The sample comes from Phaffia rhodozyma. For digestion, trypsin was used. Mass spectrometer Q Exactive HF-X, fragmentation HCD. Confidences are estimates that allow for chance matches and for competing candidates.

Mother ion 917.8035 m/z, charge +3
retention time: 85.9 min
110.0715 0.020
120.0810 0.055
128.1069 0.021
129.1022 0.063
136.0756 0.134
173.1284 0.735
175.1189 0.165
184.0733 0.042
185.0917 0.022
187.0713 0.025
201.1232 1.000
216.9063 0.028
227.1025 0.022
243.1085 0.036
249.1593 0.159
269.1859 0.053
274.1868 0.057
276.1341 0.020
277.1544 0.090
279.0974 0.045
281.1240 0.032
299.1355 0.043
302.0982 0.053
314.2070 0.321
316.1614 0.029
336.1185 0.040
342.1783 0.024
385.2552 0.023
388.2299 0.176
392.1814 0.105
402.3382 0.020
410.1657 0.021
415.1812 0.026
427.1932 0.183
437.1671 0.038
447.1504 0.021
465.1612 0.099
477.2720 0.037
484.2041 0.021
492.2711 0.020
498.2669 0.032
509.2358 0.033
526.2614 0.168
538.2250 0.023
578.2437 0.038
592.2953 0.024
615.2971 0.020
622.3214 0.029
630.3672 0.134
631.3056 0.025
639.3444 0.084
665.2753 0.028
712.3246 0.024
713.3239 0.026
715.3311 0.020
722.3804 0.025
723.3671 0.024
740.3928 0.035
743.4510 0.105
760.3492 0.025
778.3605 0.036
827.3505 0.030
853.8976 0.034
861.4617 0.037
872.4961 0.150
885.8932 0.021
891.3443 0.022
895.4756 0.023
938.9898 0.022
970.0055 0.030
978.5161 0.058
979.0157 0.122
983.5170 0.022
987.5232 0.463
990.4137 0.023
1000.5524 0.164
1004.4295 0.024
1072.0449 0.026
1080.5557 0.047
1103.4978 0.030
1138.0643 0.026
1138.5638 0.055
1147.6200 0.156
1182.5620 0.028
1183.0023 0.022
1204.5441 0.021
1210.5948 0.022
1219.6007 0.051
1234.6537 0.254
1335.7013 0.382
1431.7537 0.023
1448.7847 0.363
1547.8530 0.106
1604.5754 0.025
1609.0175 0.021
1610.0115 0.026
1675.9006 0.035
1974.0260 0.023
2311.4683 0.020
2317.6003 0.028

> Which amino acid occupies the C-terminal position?
The residue is arginine (R).

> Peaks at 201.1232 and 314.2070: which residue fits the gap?
The gap comes to 113.0838. The residue that fits is leucine or isoleucine (L/I), residue mass 113.0841.

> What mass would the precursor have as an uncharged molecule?
Computed: 2750.389 Da. Method: (m/z − 1.00728) × 3.

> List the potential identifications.
TVIYDGEPSNQVLTSFQELK(+114.04)NVR
Posterior probability: 99%

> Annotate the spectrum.
immonium F (120.0810) | immonium Y (136.0756) | a2 (173.1284) | y1 (175.1189) | internal-PS (185.0917) | internal-GE (187.0713) | b2 (201.1232) | internal-EP (227.1025) | internal-NQ (243.1085) | internal-IY-CO (249.1593) | y2 (274.1868) | internal-FQ (276.1341) | internal-IY (277.1544) | internal-YD (279.0974) | internal-PSN-H2O (281.1240) | internal-PSN (299.1355) | internal-DGE (302.0982) | b3 (314.2070) | internal-YDG (336.1185) | internal-NQV (342.1783) | y3 (388.2299) | internal-IYD (392.1814) | internal-PSNQ (427.1932) | internal-YDGE (465.1612) | b4 (477.2720) | y7-NH3 2+ (492.2711) | internal-PSNQV (526.2614) | b5 (592.2953) | y4 (630.3672) | b6-H2O (631.3056) | internal-PSNQVL (639.3444) | y5 (743.4510) | b7-H2O (760.3492) | b7 (778.3605) | y6 (872.4961) | y14 2+ (895.4756) | y15 2+ (938.9898) | y16-H2O 2+ (978.5161) | y16-NH3 2+ (979.0157) | y7-NH3 (983.5170) | y16 2+ (987.5232) | y7 (1000.5524) | y18-NH3 2+ (1072.0449) | y18 2+ (1080.5557) | y19 2+ (1138.0643) | y19 2+ M+1 (1138.5638) | y8 (1147.6200) | b11 (1204.5441) | y20-H2O 2+ (1210.5948) | y20 2+ (1219.6007) | y9 (1234.6537) | y10 (1335.7013) | y11-NH3 (1431.7537) | y11 (1448.7847) | y12 (1547.8530) | y13 (1675.9006) | y16 (1974.0260)

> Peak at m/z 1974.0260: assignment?
m/z 1974.0260 is assigned as y16, that is, the last 16 residues (PSNQVLTSFQELKNVR), charge 1+.